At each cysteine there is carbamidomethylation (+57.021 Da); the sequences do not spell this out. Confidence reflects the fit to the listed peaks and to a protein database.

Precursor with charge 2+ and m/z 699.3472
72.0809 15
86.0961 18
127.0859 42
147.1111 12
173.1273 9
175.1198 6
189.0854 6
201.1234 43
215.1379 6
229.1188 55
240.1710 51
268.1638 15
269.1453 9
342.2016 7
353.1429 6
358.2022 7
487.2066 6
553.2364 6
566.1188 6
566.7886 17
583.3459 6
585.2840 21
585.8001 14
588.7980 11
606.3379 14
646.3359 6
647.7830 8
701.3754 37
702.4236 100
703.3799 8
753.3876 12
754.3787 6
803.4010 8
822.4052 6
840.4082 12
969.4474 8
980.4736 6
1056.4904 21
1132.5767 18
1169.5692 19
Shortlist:
#1 VEISESGDSSFIK | 90%
Modified residues: none | Chemical formula: C60H96N14O24 | Calculated monoisotopic mass: 1396.6722 Da | Mass error: +5.5 ppm | Share of listed intensity explained: 37% | Backbone bonds with an ion: 6 of 12 | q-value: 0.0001 | Precursor neutral mass: 1396.680 Da
Peak labels: 147.1111 y1; 753.3876 y7; 840.4082 y8; 969.4474 y9; 1056.4904 y10; 1169.5692 y11; 585.2840 y11++; 229.1188 b2; 342.2016 b3; 822.4052 y8-H2O; 201.1234 a2; 72.0809 imm(V); 86.0961 imm(L/I)

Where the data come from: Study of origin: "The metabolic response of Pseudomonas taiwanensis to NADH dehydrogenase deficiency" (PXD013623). The sample analysed here came from Pseudomonas taiwanensis. The study tests whether the three respiratory-chain NADH dehydrogenases of the obligate aerobe Pseudomonas taiwanensis are essential, and how knocking out their genes affects physiology and metabolism. Proteomes of wild type and knockout strains were sampled at early, mid and late exponential growth. Experimental condition: strain: VLB120; material: cells. Enzyme used for proteolysis: trypsin. Instrument used: 6550 iFunnel Q-TOF LC/MS.